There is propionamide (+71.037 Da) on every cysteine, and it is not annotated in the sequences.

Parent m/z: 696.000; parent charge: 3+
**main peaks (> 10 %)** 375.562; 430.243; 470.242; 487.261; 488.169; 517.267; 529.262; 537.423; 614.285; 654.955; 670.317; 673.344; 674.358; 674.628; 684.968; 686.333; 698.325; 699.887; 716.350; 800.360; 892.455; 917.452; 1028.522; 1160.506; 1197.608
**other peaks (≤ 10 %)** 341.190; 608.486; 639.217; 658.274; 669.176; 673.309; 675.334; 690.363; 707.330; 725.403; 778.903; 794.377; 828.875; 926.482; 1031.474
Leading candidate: DKEETLPLEDGWWGPGTR
Certainty: 90%
Runners-up: none in contention
Modifications: none | Molecular formula: C93H136N24O31 | Monoisotopic mass: 2084.9803 Da | Intensity explained: 53% | Backbone bonds with an ion: 7 of 17 | Species: Homo sapiens
Peak identities: 430.243 = y4+, 470.242 = y5-NH3+, 487.261 = y5+, 614.285 = b11++, 673.344 = y6+, 698.325 = b6-H2O+, 707.330 = b12++, 716.350 = b6+, 800.360 = b13++, 828.875 = b14++, 926.482 = b8+, 1031.474 = y9+, 1160.506 = y10+

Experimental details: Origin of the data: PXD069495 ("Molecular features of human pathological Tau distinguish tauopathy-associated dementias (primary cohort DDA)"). Organism of origin: Homo sapiens. Experimental condition: material: cerebral cortex; clinical group: chronic traumatic encephalopathy; extract: sarkosyl-insoluble fraction. Protease for the digest: trypsin. Measurements were performed with timsTOF Pro as the instrument.